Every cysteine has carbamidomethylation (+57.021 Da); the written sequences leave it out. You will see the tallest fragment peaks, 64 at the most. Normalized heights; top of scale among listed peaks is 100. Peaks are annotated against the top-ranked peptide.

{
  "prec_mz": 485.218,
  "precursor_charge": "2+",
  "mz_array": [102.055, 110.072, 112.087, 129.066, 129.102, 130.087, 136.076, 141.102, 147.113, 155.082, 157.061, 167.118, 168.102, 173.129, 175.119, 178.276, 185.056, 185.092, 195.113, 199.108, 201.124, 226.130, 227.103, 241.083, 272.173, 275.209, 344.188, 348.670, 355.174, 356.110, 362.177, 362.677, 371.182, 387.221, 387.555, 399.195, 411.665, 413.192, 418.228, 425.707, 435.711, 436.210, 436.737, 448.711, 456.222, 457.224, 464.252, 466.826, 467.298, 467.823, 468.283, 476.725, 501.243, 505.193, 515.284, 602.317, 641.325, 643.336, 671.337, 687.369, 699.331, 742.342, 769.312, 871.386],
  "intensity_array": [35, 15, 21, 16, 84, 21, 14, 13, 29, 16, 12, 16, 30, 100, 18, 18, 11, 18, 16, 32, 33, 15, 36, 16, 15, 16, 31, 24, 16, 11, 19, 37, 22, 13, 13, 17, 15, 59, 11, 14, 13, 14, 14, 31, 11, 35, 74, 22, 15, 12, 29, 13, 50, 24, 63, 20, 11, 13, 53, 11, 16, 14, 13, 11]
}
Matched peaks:
147.11,y1 +K
418.23,y4 +PSS
515.28,y5 +P
602.32,y6 +S
769.31,y7 +S(ph)
201.12,b2 +SL
129.10,y1-H2O
130.09,y1-NH3
671.34,y7-H3PO4
173.13,a2
Shortlist:
1) SLS(ph)SPPSSK [0.75]
2) SLSS(ph)PPSSK [0.20]
Measured neutral mass: 968.421 Da

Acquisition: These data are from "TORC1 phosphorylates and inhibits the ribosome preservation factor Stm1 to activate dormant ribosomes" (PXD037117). Species in the dataset: Saccharomyces cerevisiae and Homo sapiens. Sample details: extract: phosphopeptides (Fe(III)-IMAC enrichment). Measurements were performed with Orbitrap Fusion Lumos as the instrument.